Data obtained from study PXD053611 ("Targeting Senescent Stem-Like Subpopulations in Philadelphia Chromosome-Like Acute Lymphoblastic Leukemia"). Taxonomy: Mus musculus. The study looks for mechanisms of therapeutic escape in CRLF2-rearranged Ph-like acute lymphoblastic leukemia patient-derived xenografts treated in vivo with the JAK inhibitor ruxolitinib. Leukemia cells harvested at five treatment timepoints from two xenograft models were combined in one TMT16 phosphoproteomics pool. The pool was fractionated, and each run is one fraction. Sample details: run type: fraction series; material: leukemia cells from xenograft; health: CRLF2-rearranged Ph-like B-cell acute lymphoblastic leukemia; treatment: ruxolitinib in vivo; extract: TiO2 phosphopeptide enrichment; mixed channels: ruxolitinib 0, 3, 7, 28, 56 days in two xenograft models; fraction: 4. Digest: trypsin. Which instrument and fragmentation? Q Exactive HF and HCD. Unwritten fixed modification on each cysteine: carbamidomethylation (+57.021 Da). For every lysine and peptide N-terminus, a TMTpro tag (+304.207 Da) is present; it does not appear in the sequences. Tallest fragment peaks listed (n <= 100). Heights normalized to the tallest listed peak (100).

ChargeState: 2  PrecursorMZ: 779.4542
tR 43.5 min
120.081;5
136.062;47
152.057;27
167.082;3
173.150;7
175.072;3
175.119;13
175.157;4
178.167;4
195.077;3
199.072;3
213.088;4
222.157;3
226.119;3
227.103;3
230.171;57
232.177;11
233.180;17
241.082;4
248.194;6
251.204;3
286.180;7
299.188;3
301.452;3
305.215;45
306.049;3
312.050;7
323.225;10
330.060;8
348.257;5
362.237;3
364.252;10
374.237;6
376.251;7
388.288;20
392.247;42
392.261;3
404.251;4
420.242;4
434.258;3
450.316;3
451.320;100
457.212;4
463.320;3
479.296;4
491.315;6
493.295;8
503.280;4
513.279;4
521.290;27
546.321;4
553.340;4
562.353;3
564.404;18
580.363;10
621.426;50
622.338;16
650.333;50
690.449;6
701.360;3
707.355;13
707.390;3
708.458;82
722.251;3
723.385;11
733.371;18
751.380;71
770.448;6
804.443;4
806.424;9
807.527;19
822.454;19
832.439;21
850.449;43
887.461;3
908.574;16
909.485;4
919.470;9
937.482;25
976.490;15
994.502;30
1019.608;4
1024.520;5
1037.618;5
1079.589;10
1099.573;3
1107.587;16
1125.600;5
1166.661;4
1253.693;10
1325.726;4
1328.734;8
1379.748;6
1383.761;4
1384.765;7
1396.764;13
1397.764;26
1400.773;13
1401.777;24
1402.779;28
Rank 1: SEETVSGLK
Estimated confidence: high, 99%
Lower-ranked matches: none
Molecular formula: C55[13C]14H118N12[15N]4O23; Error: +2.0 ppm; Intensity explained: 59%; Cleavages seen: 8 of 8; Protein: Cleavage and polyadenylation specificity factor subunit 1 (Cpsf1, Q9EPU4); Protein positions: 1108-1116; Protein's organism: Mus musculus
Peak assignments:
451.32	y1
708.46	y4
751.38	b4
621.43	y3
650.33	b3
305.22	tag ion
850.45	b5
392.25	b1
994.50	b7
521.29	b2
937.48	b6
832.44	b5-18
822.45	a5
807.53	y5
564.40	y2
733.37	b4-18
908.57	y6
1107.59	b8
622.34	a3
976.49	b7-18
723.39	a4
364.25	a1
1079.59	a8
919.47	b6-18
493.30	a2
770.45	precursor-18^2+
690.45	y4-18
1037.62	y7
1166.66	y8
1019.61	y7-18
503.28	b2-18
909.49	a6